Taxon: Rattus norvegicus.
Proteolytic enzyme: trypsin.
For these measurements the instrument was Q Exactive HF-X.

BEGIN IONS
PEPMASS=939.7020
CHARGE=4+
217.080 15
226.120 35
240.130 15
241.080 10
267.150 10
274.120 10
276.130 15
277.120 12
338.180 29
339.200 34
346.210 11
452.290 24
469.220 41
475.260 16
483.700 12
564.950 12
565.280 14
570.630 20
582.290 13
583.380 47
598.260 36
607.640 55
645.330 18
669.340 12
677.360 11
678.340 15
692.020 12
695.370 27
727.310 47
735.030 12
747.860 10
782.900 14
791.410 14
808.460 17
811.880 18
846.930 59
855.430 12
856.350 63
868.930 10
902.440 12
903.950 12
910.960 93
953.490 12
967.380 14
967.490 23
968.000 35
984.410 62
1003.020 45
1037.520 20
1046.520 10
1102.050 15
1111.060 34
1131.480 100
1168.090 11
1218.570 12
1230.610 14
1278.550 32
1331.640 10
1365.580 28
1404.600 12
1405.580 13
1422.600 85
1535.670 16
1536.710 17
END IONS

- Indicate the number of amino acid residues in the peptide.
  Residue count: 32.

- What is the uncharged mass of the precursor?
  The neutral mass is 3754.779 Da, from (m/z − 1.00728) × 4.

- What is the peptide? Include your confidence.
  {"VVFEKPFGHDHLSAQQLASELGSFFQEEEMYR": "99%"}

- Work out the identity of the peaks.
    338.180 y(2)
  469.220 y(3)
  598.260 y(4)
  727.310 y(5)
  856.350 y(6)
  984.410 y(7)
  1131.480 y(8)
  1278.550 y(9)
  1365.580 y(10)
  1422.600 y(11)
  1535.670 y(12)
  346.210 b(3)
  475.260 b(4)
  782.900 b(14)++
  846.930 b(15)++
  564.950 b(15)+++
  910.960 b(16)++
  607.640 b(16)+++
  967.490 b(17)++
  645.330 b(17)+++
  1003.020 b(18)++
  1046.520 b(19)++
  1111.060 b(20)++
  967.380 y(7)-NH3
  483.700 y(7)-H2O++
  1404.600 y(11)-H2O
  1405.580 y(11)-NH3
  902.440 b(16)-NH3++
  1037.520 b(19)-H2O++
  1102.050 b(20)-H2O++
  1230.610 b(23)-H2O++
  217.080 internal-SE
  277.120 internal-FE
  565.280 b(15)+++ iso1
  968.000 b(17)++ iso1